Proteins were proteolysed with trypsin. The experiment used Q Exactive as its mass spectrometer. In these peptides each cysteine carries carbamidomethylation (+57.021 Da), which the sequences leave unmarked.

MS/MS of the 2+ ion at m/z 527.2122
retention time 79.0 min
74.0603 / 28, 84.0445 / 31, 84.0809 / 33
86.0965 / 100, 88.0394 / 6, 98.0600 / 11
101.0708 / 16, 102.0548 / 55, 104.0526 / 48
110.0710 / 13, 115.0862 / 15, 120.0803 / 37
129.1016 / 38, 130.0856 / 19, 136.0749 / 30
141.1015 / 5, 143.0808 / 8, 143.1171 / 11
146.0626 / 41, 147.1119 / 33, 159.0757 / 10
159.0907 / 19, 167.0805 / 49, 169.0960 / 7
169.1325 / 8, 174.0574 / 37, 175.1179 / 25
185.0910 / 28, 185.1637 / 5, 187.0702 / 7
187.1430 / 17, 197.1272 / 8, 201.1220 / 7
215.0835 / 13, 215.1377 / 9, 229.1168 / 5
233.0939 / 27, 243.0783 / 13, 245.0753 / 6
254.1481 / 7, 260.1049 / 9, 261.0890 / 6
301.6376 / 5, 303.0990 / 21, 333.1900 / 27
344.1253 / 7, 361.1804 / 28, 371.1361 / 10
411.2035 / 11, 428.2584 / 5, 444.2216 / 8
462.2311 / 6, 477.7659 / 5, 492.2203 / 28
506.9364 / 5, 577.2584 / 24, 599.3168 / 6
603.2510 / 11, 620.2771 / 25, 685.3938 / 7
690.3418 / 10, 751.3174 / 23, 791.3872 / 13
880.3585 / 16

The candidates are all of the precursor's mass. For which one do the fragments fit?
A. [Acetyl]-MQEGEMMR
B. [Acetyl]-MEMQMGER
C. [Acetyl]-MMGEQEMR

Final answer: B, [Acetyl]-MEMQMGER. Ion types: b and y; matched: 3 for A, 8 for B and 3 for C.

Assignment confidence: 0.99
Ion assignments:
mz,ion
102.0548,imm(E)
104.0526,imm(M)
146.0626,a(1)
174.0574,b(1)
84.0445,imm(E-H2O)
492.2203,y(4)
361.1804,y(3)
620.2771,y(5)
175.1179,y(1)
751.3174,y(6)
303.0990,b(2)
101.0708,imm(Q)
880.3585,y(7)
603.2510,y(5)-NH3
301.6376,y(5)-H2O++